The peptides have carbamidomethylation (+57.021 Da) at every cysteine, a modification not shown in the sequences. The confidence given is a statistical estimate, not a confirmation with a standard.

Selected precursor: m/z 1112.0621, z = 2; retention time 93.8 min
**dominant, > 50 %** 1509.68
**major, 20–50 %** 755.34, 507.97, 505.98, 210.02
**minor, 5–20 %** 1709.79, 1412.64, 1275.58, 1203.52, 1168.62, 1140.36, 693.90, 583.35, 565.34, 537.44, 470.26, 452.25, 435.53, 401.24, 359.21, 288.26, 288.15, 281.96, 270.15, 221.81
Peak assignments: 1275.58 = y13, 1412.64 = y14, 1509.68 = y15, 755.34 = y15(2+), 1709.79 = y17, 288.15 = b3, 401.24 = b4, 1168.62 = b11, 270.15 = b3-H2O, 583.35 = b6-H2O
Likeliest peptide: SSLILSLPHGYSGAGPEHSSAR
Posterior probability: 90%
Other possibilities: -
PTMs: none
Share of listed intensity explained: 50%
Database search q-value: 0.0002
Neutral mass: 2222.110 Da
Order not fixed by the main ion series: S1-L3, S6-L7, G10-Y11, S12-R22

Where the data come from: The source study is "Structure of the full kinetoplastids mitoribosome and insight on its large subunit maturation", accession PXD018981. Species in the dataset: Leishmania tarentolae and Trypanosoma cruzi cruzi. Proteolysis was carried out with trypsin. The data come from Q Exactive.